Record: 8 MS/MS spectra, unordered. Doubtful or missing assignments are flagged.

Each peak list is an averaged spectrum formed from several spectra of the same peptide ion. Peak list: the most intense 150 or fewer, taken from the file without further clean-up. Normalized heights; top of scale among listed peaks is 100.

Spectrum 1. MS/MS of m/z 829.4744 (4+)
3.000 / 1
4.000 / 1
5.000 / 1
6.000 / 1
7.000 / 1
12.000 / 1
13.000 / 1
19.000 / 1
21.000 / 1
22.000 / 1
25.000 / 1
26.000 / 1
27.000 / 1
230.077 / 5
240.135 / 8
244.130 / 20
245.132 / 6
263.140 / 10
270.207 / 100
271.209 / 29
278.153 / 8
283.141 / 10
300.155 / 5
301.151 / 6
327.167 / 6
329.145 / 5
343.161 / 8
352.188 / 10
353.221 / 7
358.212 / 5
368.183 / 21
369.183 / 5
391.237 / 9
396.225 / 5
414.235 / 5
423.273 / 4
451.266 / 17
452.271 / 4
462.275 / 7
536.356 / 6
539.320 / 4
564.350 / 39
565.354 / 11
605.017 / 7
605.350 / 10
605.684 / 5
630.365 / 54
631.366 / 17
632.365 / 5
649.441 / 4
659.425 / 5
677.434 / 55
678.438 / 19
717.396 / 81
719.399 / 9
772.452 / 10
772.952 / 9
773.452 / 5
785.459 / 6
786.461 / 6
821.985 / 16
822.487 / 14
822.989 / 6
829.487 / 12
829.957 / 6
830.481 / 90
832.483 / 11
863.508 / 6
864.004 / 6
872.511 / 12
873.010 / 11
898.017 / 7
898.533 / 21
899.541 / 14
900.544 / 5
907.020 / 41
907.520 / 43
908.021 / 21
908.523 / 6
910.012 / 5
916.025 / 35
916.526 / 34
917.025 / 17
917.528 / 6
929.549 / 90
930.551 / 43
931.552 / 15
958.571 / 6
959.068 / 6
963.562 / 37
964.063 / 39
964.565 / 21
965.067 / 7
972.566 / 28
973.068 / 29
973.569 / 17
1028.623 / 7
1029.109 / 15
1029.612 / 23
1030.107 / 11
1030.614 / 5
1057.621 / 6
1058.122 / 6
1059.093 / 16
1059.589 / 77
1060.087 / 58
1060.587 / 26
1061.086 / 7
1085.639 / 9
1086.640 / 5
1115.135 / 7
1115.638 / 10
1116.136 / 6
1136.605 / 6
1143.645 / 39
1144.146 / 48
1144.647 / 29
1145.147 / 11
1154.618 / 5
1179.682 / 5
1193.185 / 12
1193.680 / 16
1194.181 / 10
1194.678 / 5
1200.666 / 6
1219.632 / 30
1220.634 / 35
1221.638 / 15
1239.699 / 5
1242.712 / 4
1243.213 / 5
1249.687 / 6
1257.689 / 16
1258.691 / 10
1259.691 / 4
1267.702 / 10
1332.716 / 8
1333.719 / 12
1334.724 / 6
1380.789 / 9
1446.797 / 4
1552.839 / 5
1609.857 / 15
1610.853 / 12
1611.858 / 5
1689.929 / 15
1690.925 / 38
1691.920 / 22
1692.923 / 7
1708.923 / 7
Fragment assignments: 278.15 y2; 391.24 y3; 462.28 y4; 630.37 y6; 717.40 y7; 929.55 y9; 1028.62 y10; 1085.64 y11; 1200.67 y12; 1257.69 y13; 451.27 b4; 564.35 b5; 677.43 b6; 659.43 b6-H2O; 423.27 a4; 536.36 a5; 649.44 a6; 230.08 internal GN(deam)G; 240.14 internal PAA; 327.17 internal SPAA; 329.15 internal GN(deam)GV; 343.16 internal IGN(deam)G; 353.22 internal PAAL; 452.27 b4 iso1; 565.35 b5 iso1; 631.37 y6 iso1; 632.37 y6 iso2; 678.44 b6 iso1; 930.55 y9 iso1; 931.55 y9 iso2; 1086.64 y11 iso1; 1258.69 y13 iso1; 1259.69 y13 iso2
Possible identities:
1. TVLHLIPSGILREN(deam)VTSIIGN(deam)GVVLSPAALMK: very likely, 90%
Backbone bonds with an ion: 13 of 31; Species: Escherichia coli

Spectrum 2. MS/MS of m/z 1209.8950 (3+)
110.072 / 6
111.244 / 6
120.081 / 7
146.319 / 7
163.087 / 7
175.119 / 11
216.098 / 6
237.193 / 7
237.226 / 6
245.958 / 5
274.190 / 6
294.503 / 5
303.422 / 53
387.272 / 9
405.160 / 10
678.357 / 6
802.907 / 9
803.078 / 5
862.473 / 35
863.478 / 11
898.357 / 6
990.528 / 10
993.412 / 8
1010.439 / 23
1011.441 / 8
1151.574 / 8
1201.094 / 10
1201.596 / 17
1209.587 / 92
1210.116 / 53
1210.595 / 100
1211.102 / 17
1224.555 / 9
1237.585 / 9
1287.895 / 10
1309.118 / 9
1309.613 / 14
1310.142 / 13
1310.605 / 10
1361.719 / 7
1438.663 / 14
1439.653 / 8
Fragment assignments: 175.12 y1; 274.19 y2; 387.27 y3; 862.47 y7; 990.53 y8; 1237.59 y10; 1438.66 y12; 1010.44 b8; 993.41 b8-NH3; 405.16 internal PC(cam)F; 120.08 immonium F; 863.48 y7 iso1; 1011.44 b8 iso1; 1439.65 y12 iso1
Possible identities:
1. SYQNPC(cam)FIPSYVSPLC(cam)YISNSC(cam)QPQSYLVR: very likely, 90%
Backbone bonds with an ion: 8 of 29

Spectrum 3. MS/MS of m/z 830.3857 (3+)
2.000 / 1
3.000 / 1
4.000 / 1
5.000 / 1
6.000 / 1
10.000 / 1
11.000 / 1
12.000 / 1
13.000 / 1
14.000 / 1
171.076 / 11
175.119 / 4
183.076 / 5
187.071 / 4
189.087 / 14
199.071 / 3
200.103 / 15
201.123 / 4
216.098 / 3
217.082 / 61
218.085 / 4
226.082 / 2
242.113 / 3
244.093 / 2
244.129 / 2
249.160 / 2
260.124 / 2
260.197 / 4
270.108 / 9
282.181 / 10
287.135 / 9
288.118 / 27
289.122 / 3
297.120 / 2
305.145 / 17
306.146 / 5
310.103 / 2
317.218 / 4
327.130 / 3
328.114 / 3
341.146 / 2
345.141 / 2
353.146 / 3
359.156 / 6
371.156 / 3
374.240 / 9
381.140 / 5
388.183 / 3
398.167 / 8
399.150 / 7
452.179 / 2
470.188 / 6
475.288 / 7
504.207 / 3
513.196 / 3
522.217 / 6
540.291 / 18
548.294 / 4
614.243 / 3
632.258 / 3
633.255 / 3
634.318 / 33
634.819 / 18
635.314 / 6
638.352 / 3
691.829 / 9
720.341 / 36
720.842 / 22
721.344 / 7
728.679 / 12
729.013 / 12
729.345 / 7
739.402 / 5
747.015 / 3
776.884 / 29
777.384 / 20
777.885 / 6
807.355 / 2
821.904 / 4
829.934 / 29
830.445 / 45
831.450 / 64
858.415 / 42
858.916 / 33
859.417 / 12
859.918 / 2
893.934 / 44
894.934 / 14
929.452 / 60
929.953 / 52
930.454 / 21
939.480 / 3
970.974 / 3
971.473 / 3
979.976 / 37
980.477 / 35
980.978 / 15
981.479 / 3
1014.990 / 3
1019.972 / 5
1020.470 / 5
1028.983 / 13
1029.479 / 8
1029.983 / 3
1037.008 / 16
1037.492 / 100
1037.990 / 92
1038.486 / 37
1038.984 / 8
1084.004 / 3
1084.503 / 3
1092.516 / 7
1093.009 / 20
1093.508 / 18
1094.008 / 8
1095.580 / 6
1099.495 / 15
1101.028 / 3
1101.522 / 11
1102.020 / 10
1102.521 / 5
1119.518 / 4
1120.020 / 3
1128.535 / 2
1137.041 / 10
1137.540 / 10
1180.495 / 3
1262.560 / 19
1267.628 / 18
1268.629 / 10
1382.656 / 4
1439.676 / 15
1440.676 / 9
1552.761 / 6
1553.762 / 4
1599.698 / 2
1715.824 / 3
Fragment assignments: 260.20 y2; 317.22 y3; 374.24 y4; 475.29 y5; 638.35 y6; 739.40 y7; 939.48 y9; 1095.58 y10; 548.29 y10++; 1267.63 y12; 634.32 y12++; 1382.66 y13; 691.83 y13++; 1439.68 y14; 720.34 y14++; 1552.76 y15; 776.88 y15++; 1715.82 y16; 858.42 y16++; 893.93 y17++; 929.45 y18++; 979.98 y19++; 1037.49 y20++; 1101.52 y21++; 1137.04 y22++; 217.08 b2; 288.12 b3; 632.26 b6; 970.97 y19-H2O++; 1028.98 y20-NH3++; 1092.52 y21-H2O++; 1093.01 y21-NH3++; 1128.54 y22-NH3++; 199.07 b2-H2O; 270.11 b3-H2O; 398.17 b4-H2O; 399.15 b4-NH3; 513.20 b5-H2O; 614.24 b6-H2O; 189.09 a2; 260.12 a3; 187.07 internal DA; 200.10 internal AQ; 216.10 internal TGG; 244.09 internal QN(deam); 244.13 internal TAA; 306.15 internal AAY; 327.13 internal QN(deam)T-H2O; 345.14 internal QN(deam)T; 359.16 internal N(deam)TAA; 218.09 b2 iso1; 289.12 b3 iso1; 634.82 y12++ iso1; 635.31 y12++ iso2; 720.84 y14++ iso1; 721.34 y14++ iso2; 777.38 y15++ iso1; 777.89 y15++ iso2; 858.92 y16++ iso1; 859.42 y16++ iso2; 859.92 y16++ iso3; 929.95 y18++ iso1; 930.45 y18++ iso2; 971.47 y19-H2O++ iso1; 980.48 y19++ iso1; 980.98 y19++ iso2; 981.48 y19++ iso3; 1029.48 y20-NH3++ iso1; 1029.98 y20-NH3++ iso2; 1037.99 y20++ iso1; 1038.49 y20++ iso2; 1038.98 y20++ iso3; 1093.51 y21-NH3++ iso1; 1094.01 y21-NH3++ iso2; 1102.02 y21++ iso1; 1102.52 y21++ iso2; 1137.54 y22++ iso1; 1268.63 y12 iso1; 1440.68 y14 iso1; 1553.76 y15 iso1
Possible identities:
1. TDAQN(deam)TAAYIGN(deam)GDRAETYTGGLK: near certain, 99%
Backbone bonds with an ion: 19 of 23; Species: Escherichia coli

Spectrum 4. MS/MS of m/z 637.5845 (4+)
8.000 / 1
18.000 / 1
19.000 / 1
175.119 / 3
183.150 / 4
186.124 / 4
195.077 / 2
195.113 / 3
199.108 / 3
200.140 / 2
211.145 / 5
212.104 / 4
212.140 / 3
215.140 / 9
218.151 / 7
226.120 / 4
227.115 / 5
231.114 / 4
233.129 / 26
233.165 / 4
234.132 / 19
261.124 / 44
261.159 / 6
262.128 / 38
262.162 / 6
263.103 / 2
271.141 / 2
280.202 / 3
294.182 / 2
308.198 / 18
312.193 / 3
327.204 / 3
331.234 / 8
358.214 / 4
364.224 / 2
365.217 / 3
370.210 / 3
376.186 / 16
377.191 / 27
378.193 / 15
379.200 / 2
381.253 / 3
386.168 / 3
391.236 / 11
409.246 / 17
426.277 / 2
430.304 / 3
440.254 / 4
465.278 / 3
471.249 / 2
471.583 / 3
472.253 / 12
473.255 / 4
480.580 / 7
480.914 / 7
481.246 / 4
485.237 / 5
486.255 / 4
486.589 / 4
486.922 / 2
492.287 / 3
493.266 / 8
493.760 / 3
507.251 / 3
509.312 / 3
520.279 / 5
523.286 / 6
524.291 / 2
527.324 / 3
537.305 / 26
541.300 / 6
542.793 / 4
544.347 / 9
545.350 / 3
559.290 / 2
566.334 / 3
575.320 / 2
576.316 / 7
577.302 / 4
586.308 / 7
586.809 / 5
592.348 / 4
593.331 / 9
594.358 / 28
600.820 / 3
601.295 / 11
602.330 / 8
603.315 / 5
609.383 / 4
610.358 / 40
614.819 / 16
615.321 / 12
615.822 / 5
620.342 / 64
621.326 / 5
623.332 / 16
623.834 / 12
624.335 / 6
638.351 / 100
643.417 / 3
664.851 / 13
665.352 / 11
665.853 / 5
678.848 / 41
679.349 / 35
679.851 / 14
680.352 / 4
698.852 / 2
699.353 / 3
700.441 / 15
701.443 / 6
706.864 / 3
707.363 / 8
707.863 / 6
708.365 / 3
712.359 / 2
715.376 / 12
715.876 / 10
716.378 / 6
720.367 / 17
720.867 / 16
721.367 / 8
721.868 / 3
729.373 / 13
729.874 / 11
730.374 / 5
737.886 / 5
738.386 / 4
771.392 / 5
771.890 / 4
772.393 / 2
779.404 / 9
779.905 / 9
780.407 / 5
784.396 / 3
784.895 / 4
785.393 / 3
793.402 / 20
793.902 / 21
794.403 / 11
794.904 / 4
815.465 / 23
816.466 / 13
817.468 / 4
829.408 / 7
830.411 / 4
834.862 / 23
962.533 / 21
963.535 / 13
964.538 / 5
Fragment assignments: 218.15 y2; 331.23 y3; 430.30 y4; 544.35 y5; 643.42 y6; 700.44 y7; 815.47 y8; 962.53 y9; 615.82 y22++++; 472.25 b4; 601.30 b5; 829.41 b7; 542.79 b9++; 586.31 b10++; 614.82 b11++; 678.85 b12++; 729.37 b13++; 486.59 b13+++; 793.40 b14++; 200.14 y2-H2O; 527.32 y5-NH3; 227.12 b2-NH3; 577.30 b10-H2O++; 720.37 b13-H2O++; 784.40 b14-H2O++; 784.90 b14-NH3++; 271.14 internal GVN; 327.20 internal NVL; 370.21 internal GVNV; 386.17 internal N(deam)GVN; 426.28 internal VNVL; 471.25 internal LDEI; 473.26 b4 iso1; 486.92 b13+++ iso1; 545.35 y5 iso1; 586.81 b10++ iso1; 615.32 b11++ iso1; 679.35 b12++ iso1; 679.85 b12++ iso2; 680.35 b12++ iso3; 701.44 y7 iso1; 720.87 b13-H2O++ iso1; 721.37 b13-H2O++ iso2; 721.87 b13-H2O++ iso3; 729.87 b13++ iso1; 730.37 b13++ iso2; 785.39 b14-NH3++ iso1; 793.90 b14++ iso1; 794.40 b14++ iso2; 794.90 b14++ iso3; 816.47 y8 iso1; 817.47 y8 iso2; 830.41 b7 iso1; 963.54 y9 iso1; 964.54 y9 iso2
Possible identities:
1. SRLDEIDRVSGQTQFN(deam)GVNVLAK: near certain, 99%
Backbone bonds with an ion: 17 of 22; Species: Escherichia coli

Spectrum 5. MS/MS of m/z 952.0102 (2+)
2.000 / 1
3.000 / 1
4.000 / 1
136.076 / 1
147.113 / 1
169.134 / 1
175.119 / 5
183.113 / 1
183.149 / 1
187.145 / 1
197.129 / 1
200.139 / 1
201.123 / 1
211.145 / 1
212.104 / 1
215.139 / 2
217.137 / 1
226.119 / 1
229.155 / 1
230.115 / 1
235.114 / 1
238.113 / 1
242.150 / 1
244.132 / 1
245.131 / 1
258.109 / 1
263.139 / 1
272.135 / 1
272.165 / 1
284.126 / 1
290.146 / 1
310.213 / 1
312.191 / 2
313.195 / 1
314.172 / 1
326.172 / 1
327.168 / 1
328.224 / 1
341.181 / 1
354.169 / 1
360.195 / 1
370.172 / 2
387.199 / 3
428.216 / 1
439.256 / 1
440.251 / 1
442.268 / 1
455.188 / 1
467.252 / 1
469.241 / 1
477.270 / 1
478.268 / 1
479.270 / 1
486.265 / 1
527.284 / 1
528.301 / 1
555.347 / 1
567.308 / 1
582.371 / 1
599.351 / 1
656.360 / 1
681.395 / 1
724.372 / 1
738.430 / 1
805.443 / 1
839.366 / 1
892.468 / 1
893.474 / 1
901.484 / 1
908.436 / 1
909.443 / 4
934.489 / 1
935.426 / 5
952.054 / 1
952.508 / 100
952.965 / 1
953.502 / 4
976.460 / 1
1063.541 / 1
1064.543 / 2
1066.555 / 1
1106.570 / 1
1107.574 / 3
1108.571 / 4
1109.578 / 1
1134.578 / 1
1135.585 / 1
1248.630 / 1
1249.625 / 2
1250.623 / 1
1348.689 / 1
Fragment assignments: 147.11 y1; 477.27 y5; 805.44 y9; 892.47 y10; 1063.54 y12; 1134.58 y13; 901.48 y19++; 215.14 b2; 328.22 b3; 442.27 b4; 555.35 b5; 197.13 b2-H2O; 310.21 b3-H2O; 187.15 a2; 893.47 y10 iso1; 1064.54 y12 iso1
Possible identities:
1. TILNLVN(deam)AGNSGTGLATTGK: likely, 75%
2. TILNLVNAGN(deam)SGTGLATTGK: long shot, 20%
These differ only in where the modification sits.

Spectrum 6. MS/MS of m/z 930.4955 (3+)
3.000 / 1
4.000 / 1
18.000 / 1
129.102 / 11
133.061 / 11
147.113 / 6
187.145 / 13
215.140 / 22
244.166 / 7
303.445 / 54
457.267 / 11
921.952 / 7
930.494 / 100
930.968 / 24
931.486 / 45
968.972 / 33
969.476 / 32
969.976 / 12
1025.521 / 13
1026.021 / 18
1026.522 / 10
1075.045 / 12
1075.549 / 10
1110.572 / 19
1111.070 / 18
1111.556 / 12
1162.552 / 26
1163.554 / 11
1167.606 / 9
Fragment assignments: 1162.55 y10; 968.97 y17++; 1025.52 y18++; 1075.05 y19++; 1110.57 y20++; 215.14 b2; 457.27 b4; 187.15 a2; 930.49 precursor+++; 969.48 y17++ iso1; 969.98 y17++ iso2; 1026.02 y18++ iso1; 1026.52 y18++ iso2; 1075.55 y19++ iso1; 1111.07 y20++ iso1; 1111.56 y20++ iso2; 1163.55 y10 iso1
Possible identities:
1. TLLEIAVLPLDSYAKPDIEANYQGR: very likely, 90%
Backbone bonds with an ion: 7 of 24

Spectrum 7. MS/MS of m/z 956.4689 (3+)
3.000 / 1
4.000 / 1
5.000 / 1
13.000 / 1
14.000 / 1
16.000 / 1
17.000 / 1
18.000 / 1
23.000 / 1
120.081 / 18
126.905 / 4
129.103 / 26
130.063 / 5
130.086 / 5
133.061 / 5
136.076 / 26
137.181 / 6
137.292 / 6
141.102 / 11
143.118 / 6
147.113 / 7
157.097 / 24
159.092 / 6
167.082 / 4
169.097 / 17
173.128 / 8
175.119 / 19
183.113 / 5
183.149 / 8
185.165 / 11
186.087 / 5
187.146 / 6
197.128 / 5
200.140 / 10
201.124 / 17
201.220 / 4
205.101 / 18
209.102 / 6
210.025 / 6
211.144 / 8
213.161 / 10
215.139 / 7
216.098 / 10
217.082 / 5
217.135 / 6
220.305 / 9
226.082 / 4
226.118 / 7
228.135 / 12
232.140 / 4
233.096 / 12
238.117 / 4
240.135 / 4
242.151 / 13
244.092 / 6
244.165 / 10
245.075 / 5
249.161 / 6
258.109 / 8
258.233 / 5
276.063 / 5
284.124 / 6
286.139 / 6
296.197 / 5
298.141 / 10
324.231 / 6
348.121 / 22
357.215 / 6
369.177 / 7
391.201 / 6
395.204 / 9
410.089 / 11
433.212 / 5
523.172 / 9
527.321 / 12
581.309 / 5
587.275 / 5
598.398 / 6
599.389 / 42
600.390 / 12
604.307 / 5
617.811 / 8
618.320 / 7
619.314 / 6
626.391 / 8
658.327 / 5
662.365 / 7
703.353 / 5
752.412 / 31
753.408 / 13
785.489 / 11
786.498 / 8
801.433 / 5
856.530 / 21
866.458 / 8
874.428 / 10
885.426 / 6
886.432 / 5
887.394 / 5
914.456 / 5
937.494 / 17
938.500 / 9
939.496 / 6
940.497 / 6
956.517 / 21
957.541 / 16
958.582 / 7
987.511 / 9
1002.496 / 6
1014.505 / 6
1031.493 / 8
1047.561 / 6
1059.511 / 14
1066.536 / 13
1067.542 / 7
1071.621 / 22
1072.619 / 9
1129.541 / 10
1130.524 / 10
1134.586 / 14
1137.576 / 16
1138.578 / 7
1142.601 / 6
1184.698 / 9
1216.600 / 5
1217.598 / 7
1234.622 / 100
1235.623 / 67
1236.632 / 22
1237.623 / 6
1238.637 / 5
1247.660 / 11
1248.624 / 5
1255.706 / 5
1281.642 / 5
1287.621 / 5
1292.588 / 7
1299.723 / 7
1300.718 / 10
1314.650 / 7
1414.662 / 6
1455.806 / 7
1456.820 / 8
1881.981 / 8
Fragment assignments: 175.12 y1; 395.20 y3; 752.41 y6; 866.46 y7; 937.49 y8; 1066.54 y9; 1137.58 y10; 1234.62 y11; 617.81 y11++; 233.10 b2; 348.12 b3; 1014.51 b10; 1129.54 b11; 1292.59 b12; 703.35 b13++; 1216.60 y11-H2O; 1217.60 y11-NH3; 205.10 a2; 228.14 internal IGG; 286.14 internal DIG; 298.14 internal PAE; 369.18 internal PAEA; 120.08 immonium F; 136.08 immonium Y; 618.32 y11++ iso1; 753.41 y6 iso1; 938.50 y8 iso1; 939.50 y8 iso2; 940.50 y8 iso3; 1067.54 y9 iso1; 1138.58 y10 iso1; 1235.62 y11 iso1; 1236.63 y11 iso2; 1237.62 y11 iso3
Possible identities:
1. TMDIGGDKPVDYLN(deam)IPAEANPFLGYR: near certain, 99%
Backbone bonds with an ion: 14 of 25; Species: Escherichia coli

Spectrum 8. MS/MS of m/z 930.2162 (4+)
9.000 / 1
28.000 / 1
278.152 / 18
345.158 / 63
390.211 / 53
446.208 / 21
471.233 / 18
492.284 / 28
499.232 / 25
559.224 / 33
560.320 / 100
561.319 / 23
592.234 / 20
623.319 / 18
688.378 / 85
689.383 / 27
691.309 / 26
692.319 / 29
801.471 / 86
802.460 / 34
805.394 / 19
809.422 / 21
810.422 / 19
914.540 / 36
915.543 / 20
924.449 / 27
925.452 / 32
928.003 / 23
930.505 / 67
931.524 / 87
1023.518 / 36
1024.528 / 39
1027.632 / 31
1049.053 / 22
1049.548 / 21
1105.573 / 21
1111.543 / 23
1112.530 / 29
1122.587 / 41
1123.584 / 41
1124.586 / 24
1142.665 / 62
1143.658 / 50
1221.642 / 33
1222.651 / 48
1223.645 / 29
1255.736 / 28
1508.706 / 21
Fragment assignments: 390.21 y3; 560.32 y5; 688.38 y6; 801.47 y7; 914.54 y8; 1027.63 y9; 1142.67 y10; 1255.74 y11; 1049.05 y18++; 1105.57 y19++; 345.16 b3; 446.21 b4; 1508.71 b13; 499.23 b5-H2O; 561.32 y5 iso1; 689.38 y6 iso1; 915.54 y8 iso1; 1049.55 y18++ iso1; 1143.66 y10 iso1
Possible identities:
1. TGWTAFDEEKTELIN(deam)QTVTC(cam)HIDLILQGLSQR: very likely, 90%
Backbone bonds with an ion: 12 of 31; Species: Escherichia coli

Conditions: Sample from Escherichia coli. Tandem mass spectra were obtained by HCD.